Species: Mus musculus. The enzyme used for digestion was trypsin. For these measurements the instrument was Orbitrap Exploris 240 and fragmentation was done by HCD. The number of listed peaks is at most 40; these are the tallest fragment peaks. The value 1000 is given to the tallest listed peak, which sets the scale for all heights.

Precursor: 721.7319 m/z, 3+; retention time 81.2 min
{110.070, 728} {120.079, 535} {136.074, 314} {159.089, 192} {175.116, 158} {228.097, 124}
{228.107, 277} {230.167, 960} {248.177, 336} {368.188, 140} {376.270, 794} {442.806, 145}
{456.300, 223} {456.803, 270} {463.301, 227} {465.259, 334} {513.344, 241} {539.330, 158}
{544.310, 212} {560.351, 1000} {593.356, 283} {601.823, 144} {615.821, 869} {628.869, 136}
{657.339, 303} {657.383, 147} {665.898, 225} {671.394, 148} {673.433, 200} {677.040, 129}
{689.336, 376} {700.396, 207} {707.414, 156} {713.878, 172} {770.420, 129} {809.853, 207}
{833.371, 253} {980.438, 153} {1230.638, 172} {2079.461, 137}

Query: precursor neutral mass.
2162.174 Da, found by subtracting 1.00728 from the m/z and multiplying the difference by 3.

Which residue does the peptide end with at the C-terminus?
K (lysine).

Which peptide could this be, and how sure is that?
(+229.16)-SLDRLDSVDM(+15.99)LLPSK(+229.16)
Est. probability: 99%

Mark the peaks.
230.167 = tag ion, 376.270 = y1, 463.301 = y2, 465.259 = b6++, 560.351 = y3, 615.821 = b9++, 673.433 = y4, 689.336 = b10++, 700.396 = parent-CH4SO+++, 1230.638 = b9

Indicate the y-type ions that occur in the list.
y1, y2, y3 and y4.

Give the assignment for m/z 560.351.
The annotation at m/z 560.351 is y3, which stands for the last 3 residues (PSK), charge 1+.

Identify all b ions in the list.
b6, b9 and b10.

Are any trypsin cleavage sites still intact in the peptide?
1 missed: after R4.